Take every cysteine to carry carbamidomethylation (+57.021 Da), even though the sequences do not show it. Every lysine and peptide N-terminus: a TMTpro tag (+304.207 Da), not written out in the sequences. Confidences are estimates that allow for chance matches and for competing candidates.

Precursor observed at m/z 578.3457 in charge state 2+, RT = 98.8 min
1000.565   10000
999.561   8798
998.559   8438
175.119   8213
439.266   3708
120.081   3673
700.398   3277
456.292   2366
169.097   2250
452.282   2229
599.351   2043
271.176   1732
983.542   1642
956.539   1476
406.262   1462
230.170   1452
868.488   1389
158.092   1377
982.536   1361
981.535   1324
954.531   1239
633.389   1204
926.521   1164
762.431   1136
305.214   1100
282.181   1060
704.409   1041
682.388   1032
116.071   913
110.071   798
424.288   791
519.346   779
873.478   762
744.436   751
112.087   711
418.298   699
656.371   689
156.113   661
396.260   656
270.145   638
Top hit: FFTPAIR
P(correct): 99%
Theoretical neutral mass: 1154.6773 Da; Precursor error: -0.4 ppm; Explained intensity: 42%; Bonds covered: 5 of 6; Protein's organism: Homo sapiens
Fragment assignments:
  112.09 imm R-NH3
  120.08 imm F
  158.09 y(1)-NH3
  175.12 y(1)
  270.15 internal TPA
  271.18 y(2)-NH3
  282.18 internal PAI
  305.21 tag ion
  424.29 a(1)
  439.27 y(4)-NH3
  452.28 b(1)
  456.29 y(4)
  599.35 b(2)
  682.39 b(3)-H2O
  700.40 b(3)
  704.41 y(6)
  868.49 b(5)

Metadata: Taxon: Homo sapiens. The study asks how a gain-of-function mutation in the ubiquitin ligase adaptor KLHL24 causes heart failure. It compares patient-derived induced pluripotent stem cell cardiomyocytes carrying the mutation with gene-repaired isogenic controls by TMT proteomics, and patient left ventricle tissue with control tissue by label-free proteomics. The sample was digested using trypsin. Which instrument and fragmentation? Orbitrap Exploris 480 and HCD.